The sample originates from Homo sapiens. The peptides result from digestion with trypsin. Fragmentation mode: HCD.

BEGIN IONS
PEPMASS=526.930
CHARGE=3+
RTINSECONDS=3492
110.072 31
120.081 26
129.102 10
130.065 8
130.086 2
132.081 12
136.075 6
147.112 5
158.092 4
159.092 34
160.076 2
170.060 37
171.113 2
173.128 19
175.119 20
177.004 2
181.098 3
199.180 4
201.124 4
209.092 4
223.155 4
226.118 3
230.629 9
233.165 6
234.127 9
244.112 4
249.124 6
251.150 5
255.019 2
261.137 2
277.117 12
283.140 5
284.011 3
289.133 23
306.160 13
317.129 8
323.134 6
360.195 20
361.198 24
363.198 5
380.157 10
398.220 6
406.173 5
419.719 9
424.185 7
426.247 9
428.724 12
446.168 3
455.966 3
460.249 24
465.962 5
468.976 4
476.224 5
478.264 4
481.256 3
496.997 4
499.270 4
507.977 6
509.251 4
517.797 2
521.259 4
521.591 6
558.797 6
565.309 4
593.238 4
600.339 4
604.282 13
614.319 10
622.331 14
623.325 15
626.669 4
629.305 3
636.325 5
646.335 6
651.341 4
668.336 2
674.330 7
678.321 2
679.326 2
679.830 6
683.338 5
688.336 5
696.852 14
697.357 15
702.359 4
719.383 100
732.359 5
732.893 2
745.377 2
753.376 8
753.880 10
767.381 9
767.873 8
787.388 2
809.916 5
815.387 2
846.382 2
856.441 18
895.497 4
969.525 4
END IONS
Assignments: 719.383 [y6], 159.092 [W immonium], 110.072 [H immonium], 120.081 [F immonium], 360.195 [y6(2+)], 175.119 [y1], 856.441 [y7], 623.325 [y10(2+)], 697.357 [y11(2+) isotope], 622.331 [y5], 696.852 [y11(2+)], 306.160 [a2], 428.724 [y7(2+)], 277.117 [FE internal], 614.319 [y10-H2O(2+)], 424.185 [FEF internal], 521.591 [precursor-NH3(3+) isotope], 558.797 [y9(2+)], 249.124 [FE-CO internal], 398.220 [FLH internal], 136.075 [Y immonium], 406.173 [FEF-H2O internal], 283.140 [PGQ internal], 688.336 [y11-NH3(2+)], 251.150 [LH internal], 565.309 [y4], 969.525 [y8], 702.359 [y6-NH3], 521.259 [precursor-NH3(3+)], 223.155 [LH-CO internal], 158.092 [y1-NH3]
Proposed sequence: WFEFLHPGQVYR (prob. 0.90)
Elemental formula: C78H103N19O17 | Calculated monoisotopic mass: 1577.7779 Da | Matched intensity: 50% | Backbone bonds with an ion: 9 of 11 | From protein: CST complex subunit CTC1 (CTC1, Q2NKJ3) | Observed mass: 1577.768 Da | Order not shown by the fragments: Q9-Y11